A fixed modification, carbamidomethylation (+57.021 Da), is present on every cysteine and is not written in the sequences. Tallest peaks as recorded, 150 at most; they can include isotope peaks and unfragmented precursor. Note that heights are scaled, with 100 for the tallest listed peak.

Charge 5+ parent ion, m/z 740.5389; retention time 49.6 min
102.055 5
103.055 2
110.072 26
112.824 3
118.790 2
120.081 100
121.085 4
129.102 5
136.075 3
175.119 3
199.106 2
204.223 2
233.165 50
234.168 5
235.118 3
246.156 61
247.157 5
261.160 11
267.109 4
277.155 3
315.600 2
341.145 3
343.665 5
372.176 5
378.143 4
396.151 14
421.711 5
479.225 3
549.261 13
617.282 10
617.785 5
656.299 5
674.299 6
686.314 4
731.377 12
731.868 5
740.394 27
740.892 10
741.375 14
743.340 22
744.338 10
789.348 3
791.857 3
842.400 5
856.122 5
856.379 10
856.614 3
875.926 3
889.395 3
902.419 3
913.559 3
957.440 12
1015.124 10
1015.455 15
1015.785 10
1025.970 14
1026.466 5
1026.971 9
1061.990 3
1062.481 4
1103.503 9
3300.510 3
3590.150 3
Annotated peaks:
  175.119 y1
  246.156 y2
  549.261 y5
  686.314 y6
  343.665 y6(2+)
  743.340 y7
  372.176 y7(2+)
  842.400 y8
  421.711 y8(2+)
  957.440 y9
  479.225 y9(2+)
  617.282 y11(2+)
  674.299 y12(2+)
  789.348 y14(2+)
  1015.124 y29(3+)
  261.160 b2
  656.299 b5
  875.926 b15(2+)
  1025.970 b19(2+)
  1103.503 b21-17(2+)
  233.165 a2
  235.118 internal HP
  267.109 internal EH
  341.145 internal PGGE
  378.143 internal EEH-18
  396.151 internal EEH
  102.055 E immonium
  110.072 H immonium
  120.081 F immonium
  121.085 F immonium M+1
  234.168 a2 M+1
  247.157 y2 M+1
  617.785 y11(2+) M+1
  744.338 y7 M+1
  1015.455 y29(3+) M+1
  1015.785 y29(3+) M+2
  1026.466 b19(2+) M+1
  1026.971 b19(2+) M+2
Putative IDs:
1. FLEEHPGGEEVLREQAGGDATENFEDVGHSTDAR	highly likely
Modified residues: none; Theoretical neutral mass: 3697.6517 Da; Precursor error: +1.7 ppm; Explained intensity: 78%; Bonds covered: 14 of 33; Protein match: Cytochrome b5 (CYB5A, P00167); Position in protein: 40-73; Taxon: Homo sapiens; Precursor neutral mass: 3697.658 Da; Order not fixed by the main ion series: F1-L2, E3-H5, P6-Q15, A16-D19, T21-E22, F24-E25, S30-D32

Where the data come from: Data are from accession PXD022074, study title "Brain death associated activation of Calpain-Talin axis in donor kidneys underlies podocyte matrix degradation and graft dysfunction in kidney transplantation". Material from Homo sapiens was analysed. Sample conditions: run type: fraction series; material: kidney cortex biopsy, pooled; fraction: gel slice 22. Protein cleavage by trypsin. Spectra were acquired on Q Exactive HF.